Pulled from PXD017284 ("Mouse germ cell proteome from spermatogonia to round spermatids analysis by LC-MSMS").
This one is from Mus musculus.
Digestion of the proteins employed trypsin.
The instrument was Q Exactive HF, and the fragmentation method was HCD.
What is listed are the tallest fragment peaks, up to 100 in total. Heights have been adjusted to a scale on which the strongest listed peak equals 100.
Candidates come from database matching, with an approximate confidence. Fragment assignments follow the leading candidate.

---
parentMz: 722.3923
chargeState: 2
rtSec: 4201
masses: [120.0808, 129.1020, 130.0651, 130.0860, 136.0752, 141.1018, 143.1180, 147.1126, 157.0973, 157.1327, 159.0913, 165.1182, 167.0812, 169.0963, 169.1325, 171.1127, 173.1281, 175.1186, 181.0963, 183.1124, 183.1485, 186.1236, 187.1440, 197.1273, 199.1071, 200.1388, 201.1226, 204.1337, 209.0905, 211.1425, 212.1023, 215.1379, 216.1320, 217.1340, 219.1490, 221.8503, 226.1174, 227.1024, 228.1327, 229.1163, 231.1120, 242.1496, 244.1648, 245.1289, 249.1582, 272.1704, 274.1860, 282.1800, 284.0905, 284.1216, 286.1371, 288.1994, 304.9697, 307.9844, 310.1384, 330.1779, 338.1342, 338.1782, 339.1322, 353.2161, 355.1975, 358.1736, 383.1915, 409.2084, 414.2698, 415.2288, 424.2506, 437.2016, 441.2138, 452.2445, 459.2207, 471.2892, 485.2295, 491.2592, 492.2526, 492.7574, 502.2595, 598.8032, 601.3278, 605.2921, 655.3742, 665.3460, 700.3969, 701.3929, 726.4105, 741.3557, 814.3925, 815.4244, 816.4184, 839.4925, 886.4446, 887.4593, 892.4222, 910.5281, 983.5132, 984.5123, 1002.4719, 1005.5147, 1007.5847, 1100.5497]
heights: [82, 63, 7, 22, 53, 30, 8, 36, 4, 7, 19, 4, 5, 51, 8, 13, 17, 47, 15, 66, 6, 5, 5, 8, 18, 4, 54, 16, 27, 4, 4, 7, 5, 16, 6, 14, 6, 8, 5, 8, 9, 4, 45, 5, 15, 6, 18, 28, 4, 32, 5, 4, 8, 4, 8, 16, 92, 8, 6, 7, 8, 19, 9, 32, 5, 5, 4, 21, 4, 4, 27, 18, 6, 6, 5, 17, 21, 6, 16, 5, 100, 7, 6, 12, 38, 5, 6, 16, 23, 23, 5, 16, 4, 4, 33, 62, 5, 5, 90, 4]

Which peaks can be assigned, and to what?
y1: 147.1126
y2: 204.1337
y4: 414.2698
y5: 471.2892
y7: 655.3742
y8: 726.4105
y9: 839.4925
y10: 910.5281
y11: 1007.5847
b2: 209.0905
b3: 338.1342
b4: 437.2016
b6: 605.2921
y1-H2O: 129.1020
y1-NH3: 130.0860
y2-H2O: 186.1236
y8-NH3²⁺: 355.1975
a2: 181.0963
a3: 310.1384
a4: 409.2084
internal PAL: 282.1800
internal PALA: 353.2161

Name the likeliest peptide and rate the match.
(-17.03)-QPEVPALAPSGPLGK (prob. 99%)

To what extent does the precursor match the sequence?
The error is -4.8 ppm relative to the theoretical m/z of 722.3957.

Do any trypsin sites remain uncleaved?
None present.

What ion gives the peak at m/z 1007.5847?
m/z 1007.5847, ion y11, the last 11 residues (PALAPSGPLGK), charge 1+.